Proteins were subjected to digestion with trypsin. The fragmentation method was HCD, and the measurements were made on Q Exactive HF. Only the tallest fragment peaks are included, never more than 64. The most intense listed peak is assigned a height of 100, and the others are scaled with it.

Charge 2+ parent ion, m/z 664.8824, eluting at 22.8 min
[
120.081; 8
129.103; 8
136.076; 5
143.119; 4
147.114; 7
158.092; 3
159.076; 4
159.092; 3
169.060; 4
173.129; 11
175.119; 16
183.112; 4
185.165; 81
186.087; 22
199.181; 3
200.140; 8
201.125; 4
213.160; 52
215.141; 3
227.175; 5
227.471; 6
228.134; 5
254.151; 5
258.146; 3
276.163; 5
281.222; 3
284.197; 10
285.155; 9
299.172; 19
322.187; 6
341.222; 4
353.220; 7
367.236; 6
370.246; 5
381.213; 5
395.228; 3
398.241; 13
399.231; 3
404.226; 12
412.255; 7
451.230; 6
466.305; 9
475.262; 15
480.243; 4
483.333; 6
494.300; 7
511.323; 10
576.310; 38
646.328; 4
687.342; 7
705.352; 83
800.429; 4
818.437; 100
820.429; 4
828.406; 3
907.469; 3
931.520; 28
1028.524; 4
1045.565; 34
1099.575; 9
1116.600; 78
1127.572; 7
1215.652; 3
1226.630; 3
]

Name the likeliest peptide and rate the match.
1) LVANLLETAGATR	99%

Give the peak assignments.
175.119 -> y1+, 276.163 -> y2+, 404.226 -> y4+, 475.262 -> y5+, 576.310 -> y6+, 705.352 -> y7+, 818.437 -> y8+, 931.520 -> y9+, 1045.565 -> y10+, 1116.600 -> y11+, 213.160 -> b2+, 284.197 -> b3+, 398.241 -> b4+, 511.323 -> b5+, 158.092 -> y1-NH3+, 687.342 -> y7-H2O+, 800.429 -> y8-H2O+, 1099.575 -> y11-NH3+, 381.213 -> b4-NH3+, 494.300 -> b5-NH3+, 185.165 -> a2+, 370.246 -> a4+, 483.333 -> a5+, 186.087 -> int AN, 199.181 -> int LL-CO, 200.140 -> int NL-CO, 227.175 -> int LL, 228.134 -> int NL, 285.155 -> int VAN, 299.172 -> int ANL, 412.255 -> int ANLL

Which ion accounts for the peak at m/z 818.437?
m/z 818.437 is due to y8+, that is, the last 8 residues (LETAGATR), charge 1+.

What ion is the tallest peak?
The peak at m/z 818.437 is y8+: the last 8 residues (LETAGATR), charge 1+.

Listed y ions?
y1, y2, y4, y5, y6, y7, y8, y9, y10 and y11.

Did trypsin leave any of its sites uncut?
None present.